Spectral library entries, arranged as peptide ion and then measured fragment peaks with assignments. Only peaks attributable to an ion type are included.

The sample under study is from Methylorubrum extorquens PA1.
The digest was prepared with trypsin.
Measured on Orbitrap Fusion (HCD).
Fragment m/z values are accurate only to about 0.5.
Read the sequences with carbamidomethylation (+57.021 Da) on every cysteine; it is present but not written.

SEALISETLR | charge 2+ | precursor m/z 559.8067
175.13	24	y(1)
189.04	29	a(2)
217.01	77	b(2)
288.13	100	y(2) or b(3)
401.25	38	b(4)
605.34	57	y(5)
718.60	47	y(6)
831.69	26	y(7)
Est. probability: 98%

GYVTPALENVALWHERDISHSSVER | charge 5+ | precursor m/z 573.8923
136.06	58	imm(Y)
193.08	70	a(2)
221.12	26	b(2)
484.60	24	y(12)^3+
577.49	21	y(5)
608.22	100	y(15)^3+
726.66	37	y(12)^2+
783.68	16	y(20)^3+
819.62	40	y(13)^2+
876.20	26	y(14)^2+
911.41	41	y(15)^2+
1018.28	30	y(17)^2+
1082.89	18	y(18)^2+
Est. probability: 99%